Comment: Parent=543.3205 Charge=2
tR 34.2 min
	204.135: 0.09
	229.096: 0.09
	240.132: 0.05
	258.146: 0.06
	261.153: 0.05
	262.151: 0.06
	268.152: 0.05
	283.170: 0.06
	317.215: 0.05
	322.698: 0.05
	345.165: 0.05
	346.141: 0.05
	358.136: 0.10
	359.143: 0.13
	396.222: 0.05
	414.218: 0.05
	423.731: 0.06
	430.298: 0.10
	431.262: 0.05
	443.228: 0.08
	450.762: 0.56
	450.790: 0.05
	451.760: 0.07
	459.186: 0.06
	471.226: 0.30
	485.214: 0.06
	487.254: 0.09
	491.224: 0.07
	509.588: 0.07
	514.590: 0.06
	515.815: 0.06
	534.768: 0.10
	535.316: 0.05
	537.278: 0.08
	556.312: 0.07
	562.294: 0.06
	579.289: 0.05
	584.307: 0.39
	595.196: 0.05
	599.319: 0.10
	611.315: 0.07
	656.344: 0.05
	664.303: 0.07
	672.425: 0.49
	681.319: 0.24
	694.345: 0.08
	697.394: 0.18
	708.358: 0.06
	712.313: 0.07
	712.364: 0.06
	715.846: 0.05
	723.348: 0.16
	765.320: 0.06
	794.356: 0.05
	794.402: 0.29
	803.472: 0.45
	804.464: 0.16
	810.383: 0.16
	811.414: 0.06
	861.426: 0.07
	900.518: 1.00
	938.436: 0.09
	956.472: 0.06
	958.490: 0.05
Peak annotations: 204.14 is y2, 317.22 is y3, 430.30 is y4, 672.43 is y6, 803.47 is y7, 900.52 is y8, 450.76 is y8²⁺, 414.22 is b4, 656.34 is b6, 471.23 is int(PMEL), 487.25 is int(MELI), 584.31 is int(PMELI), 697.39 is int(PMELII)
Proposed peptides:
1) GKPMELIIGK (very strong, 99%)
Monoisotopic mass: 1084.6315 Da; Backbone bonds with an ion: 6 of 9; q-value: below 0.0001; Protein: AH receptor-interacting protein (AIP, O00170); Organism: Homo sapiens; Precursor neutral mass: 1084.626 Da; Stretches of unproven order: G1-K2, E5-L6, G9-K10

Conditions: This sample is of Homo sapiens origin. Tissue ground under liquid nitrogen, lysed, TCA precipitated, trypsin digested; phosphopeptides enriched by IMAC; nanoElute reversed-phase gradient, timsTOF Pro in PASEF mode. Sample conditions: material: esophagogastric junction tissue. Proteins were cut into peptides with trypsin.